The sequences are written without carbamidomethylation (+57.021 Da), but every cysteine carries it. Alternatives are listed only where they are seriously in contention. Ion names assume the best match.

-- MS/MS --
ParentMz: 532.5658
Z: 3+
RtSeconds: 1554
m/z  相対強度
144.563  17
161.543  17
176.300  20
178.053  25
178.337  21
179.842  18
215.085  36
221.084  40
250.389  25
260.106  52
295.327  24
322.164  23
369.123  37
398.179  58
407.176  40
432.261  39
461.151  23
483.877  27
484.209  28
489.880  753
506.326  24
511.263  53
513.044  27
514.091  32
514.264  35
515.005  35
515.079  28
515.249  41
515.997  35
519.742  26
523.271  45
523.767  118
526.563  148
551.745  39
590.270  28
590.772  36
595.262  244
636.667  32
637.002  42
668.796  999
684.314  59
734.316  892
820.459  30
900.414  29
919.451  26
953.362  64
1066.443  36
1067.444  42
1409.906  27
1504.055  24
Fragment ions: b3 = 260.106, b4 = 407.176, y12³⁺ = 489.880, p-H2O³⁺ = 526.563, y9²⁺ = 551.745, y10²⁺ = 595.262, y11²⁺ = 668.796, y12²⁺ = 734.316
Candidates: {"GAMFSDSEDLMHQK": "90%"}
Modifications: none | Elemental formula: C66H102N18O24S2 | Calculated mass: 1594.6756 Da | Precursor error: -0.0 ppm | Matched intensity: 69% | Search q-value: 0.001 | Specificity: one end was not made by the enzyme

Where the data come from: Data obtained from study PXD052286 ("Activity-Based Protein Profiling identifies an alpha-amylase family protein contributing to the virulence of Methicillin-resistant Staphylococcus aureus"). Organism of origin: Staphylococcus aureus. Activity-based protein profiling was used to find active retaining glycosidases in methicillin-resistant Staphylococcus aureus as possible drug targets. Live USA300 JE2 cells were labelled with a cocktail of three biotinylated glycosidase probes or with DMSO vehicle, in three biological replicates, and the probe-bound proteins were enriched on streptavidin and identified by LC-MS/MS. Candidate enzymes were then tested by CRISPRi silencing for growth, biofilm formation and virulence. Digestion protease: trypsin. Peptides were fragmented with CID and the spectra were recorded on LTQ Orbitrap.